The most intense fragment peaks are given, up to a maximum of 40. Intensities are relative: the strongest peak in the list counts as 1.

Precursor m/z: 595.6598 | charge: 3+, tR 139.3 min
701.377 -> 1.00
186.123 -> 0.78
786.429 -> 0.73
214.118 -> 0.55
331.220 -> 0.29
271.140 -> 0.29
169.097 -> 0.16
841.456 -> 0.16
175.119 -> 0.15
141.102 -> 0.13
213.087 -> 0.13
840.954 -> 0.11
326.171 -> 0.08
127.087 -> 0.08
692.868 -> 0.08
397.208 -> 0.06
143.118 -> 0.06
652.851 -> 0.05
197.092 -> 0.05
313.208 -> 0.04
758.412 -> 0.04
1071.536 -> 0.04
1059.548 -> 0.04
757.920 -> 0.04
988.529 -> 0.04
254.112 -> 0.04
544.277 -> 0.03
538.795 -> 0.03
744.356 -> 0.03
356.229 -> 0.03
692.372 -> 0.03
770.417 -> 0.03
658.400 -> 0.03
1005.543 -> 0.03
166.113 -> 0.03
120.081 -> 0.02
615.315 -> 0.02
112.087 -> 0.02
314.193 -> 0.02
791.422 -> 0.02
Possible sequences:
1. NVGIPDLAFAEVIDRR 99%
Mods: none | Formula: C79H129N23O24 | Monoisotopic mass: 1783.9581 Da | Precursor error: -0.3 ppm | Matched intensity: 87% | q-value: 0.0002 | Measured neutral mass: 1783.958 Da
Explained peaks: 112.087 imm. R-NH3; 120.081 imm. F; 166.113 y2++; 175.119 y1; 186.123 a2; 197.092 b2-NH3; 213.087 int PD; 214.118 b2; 254.112 b3-NH3; 271.140 b3; 313.208 y2-H2O; 314.193 y2-NH3; 326.171 int IPD; 331.220 y2; 397.208 int PDLA; 538.795 y9++; 544.277 int PDLAF; 615.315 int PDLAFA; 652.851 y11++; 658.400 y5; 692.868 y12-NH3++; 701.377 y12++; 757.920 y13++; 770.417 y6-NH3; 786.429 y14++; 841.456 y7-NH3; 988.529 y8-NH3; 1005.543 y8; 1059.548 y9-NH3

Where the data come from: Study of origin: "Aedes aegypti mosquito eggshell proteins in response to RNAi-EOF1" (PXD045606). The sample material stems from Aedes aegypti aegypti. Conditions of this sample: material: eggshell from mature ovarian follicles; extract: 6 M guanidine hydrochloride extraction, gel band; time: 4 days after blood meal. The proteins had been digested by trypsin. Note that the instrument was Q Exactive Plus.